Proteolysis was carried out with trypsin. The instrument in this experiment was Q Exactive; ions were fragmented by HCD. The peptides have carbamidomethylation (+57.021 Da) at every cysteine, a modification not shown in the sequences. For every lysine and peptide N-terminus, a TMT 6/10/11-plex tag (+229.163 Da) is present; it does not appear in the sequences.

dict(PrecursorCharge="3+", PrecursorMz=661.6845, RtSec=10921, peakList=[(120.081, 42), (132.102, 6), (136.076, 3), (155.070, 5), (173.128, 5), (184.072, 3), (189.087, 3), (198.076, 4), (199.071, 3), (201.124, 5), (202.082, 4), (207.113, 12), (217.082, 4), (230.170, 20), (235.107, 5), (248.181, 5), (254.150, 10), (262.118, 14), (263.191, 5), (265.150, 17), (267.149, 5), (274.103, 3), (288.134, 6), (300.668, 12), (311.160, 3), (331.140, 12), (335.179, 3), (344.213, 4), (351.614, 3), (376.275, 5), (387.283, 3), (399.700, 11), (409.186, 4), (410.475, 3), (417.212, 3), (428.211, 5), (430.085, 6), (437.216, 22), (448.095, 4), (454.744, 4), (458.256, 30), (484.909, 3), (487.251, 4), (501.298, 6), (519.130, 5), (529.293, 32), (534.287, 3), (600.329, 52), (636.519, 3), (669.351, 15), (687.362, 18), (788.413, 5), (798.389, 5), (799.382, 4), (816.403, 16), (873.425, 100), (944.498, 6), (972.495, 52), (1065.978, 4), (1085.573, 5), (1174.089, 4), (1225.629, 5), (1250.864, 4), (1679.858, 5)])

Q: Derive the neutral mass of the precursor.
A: 1982.032 Da [(m/z − 1.00728) × 3].

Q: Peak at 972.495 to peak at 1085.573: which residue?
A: Measured gap 113.078 versus residue mass 113.084: a match to leucine or isoleucine (L/I).

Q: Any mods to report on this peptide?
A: The answer is no.

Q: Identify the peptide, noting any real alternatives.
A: NNAASEGVLASFFNSLL [confident]

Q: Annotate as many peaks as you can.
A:
120.081: immonium F
132.102: y(1)
173.128: int. SL-CO
184.072: int. NS-H2O
189.087: int. SE-CO
199.071: int. SE-H2O
201.124: int. SL
202.082: int. NS
207.113: int. SF-CO
217.082: int. SE
230.170: tag ion
235.107: int. SF
262.118: int. FN
274.103: int. SEG
344.213: b(1)
409.186: int. FFN
458.256: b(2)
501.298: a(3)
529.293: b(3)
600.329: b(4)
669.351: b(5)-H2O
687.362: b(5)
788.413: a(6)
798.389: b(6)-H2O
799.382: b(6)-NH3
816.403: b(6)
873.425: b(7)
944.498: a(8)
972.495: b(8)
1085.573: b(9)
1225.629: b(11)-H2O

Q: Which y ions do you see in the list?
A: y1.